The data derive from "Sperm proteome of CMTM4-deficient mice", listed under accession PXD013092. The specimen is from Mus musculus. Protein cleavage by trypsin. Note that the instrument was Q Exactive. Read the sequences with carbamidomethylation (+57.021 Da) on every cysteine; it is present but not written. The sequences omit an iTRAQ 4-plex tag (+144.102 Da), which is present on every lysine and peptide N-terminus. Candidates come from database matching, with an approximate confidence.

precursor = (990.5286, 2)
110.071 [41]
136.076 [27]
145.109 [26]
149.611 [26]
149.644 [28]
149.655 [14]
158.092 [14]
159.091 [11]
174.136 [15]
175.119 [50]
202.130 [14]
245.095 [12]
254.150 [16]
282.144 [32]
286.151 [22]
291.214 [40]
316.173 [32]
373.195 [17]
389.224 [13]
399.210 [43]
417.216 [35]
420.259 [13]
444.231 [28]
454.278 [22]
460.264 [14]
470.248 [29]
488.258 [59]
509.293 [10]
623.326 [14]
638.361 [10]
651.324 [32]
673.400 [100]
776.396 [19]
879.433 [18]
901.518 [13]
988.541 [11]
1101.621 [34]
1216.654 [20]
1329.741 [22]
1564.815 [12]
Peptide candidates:
  GNTAYLDISLDGLSIQR - 99%
PTMs: only the fixed ones; Calculated mass: 1979.0446 Da; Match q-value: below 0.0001; Residues whose order the peaks leave open: L10-D11, G12-S14, I15-Q16
Annotated peaks:
110.071 [41] (n/a)
136.076 [27] (imm(Y))
145.109 [26] (intact tag)
149.611 [26] (n/a)
149.644 [28] (n/a)
149.655 [14] (n/a)
158.092 [14] (y1-NH3)
159.091 [11] (n/a)
174.136 [15] (a1)
175.119 [50] (y1)
202.130 [14] (b1)
245.095 [12] (n/a)
254.150 [16] (n/a)
282.144 [32] (n/a)
286.151 [22] (y2-NH3)
291.214 [40] (n/a)
316.173 [32] (b2)
373.195 [17] (n/a)
389.224 [13] (a3)
399.210 [43] (b3-H2O)
417.216 [35] (b3)
420.259 [13] (n/a)
444.231 [28] (n/a)
454.278 [22] (n/a)
460.264 [14] (a4)
470.248 [29] (b4-H2O)
488.258 [59] (b4)
509.293 [10] (n/a)
623.326 [14] (a5)
638.361 [10] (n/a)
651.324 [32] (b5)
673.400 [100] (y6)
776.396 [19] (n/a)
879.433 [18] (b7)
901.518 [13] (y8)
988.541 [11] (y9)
1101.621 [34] (y10)
1216.654 [20] (y11)
1329.741 [22] (y12)
1564.815 [12] (b14)